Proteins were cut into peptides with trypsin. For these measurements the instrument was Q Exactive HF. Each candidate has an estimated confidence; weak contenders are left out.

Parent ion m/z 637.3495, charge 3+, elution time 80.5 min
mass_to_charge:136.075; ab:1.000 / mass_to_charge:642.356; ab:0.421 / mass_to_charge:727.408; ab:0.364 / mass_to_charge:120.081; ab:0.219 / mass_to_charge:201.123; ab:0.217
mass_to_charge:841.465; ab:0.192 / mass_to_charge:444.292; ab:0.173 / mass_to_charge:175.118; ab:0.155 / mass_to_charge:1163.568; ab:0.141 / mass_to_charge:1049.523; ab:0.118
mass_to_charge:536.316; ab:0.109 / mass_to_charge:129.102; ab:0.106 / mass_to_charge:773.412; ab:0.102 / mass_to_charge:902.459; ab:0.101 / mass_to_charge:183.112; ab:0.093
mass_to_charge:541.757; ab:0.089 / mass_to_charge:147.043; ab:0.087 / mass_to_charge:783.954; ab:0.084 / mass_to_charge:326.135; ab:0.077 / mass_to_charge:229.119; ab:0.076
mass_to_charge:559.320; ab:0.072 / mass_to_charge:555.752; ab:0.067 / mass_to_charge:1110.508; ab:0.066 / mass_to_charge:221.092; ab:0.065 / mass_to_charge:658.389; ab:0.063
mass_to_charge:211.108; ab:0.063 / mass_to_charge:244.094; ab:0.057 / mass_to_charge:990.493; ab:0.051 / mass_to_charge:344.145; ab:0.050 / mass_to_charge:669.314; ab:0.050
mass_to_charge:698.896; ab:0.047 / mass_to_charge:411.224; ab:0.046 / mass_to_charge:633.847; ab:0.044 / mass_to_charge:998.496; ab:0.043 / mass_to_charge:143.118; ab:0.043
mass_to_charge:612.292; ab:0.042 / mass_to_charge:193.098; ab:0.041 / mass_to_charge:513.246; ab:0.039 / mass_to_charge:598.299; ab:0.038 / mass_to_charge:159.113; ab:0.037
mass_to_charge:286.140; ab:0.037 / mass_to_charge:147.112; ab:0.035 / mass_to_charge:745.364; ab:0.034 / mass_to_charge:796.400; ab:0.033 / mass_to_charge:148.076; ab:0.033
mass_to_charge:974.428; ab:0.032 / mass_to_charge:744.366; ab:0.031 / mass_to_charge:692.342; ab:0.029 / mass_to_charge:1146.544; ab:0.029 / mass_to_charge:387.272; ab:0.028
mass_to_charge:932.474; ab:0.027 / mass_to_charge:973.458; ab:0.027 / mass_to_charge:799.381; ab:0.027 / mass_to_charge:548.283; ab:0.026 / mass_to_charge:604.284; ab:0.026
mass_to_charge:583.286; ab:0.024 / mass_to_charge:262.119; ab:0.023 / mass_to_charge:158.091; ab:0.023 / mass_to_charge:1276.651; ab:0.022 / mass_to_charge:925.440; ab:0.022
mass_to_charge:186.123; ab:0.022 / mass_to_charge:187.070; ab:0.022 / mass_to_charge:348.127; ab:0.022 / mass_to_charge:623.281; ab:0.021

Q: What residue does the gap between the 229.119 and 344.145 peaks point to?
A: The difference is 115.026, which corresponds to aspartate (D), residue mass 115.027.

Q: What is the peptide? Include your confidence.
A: EVDIGIPDQTGRLEVLR, 0.99

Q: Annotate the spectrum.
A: y1 at 175.118, y3 at 387.272, y9(2+) at 536.316, y11(2+) at 642.356, y12(2+) at 698.896, y13(2+) at 727.408, y14(2+) at 783.954, y15(2+) at 841.465, b2 at 229.119, b3 at 344.145, y1-17 at 158.091, y11-17(2+) at 633.847, b2-18 at 211.108, b3-18 at 326.135, a2 at 201.123, int DIG at 286.140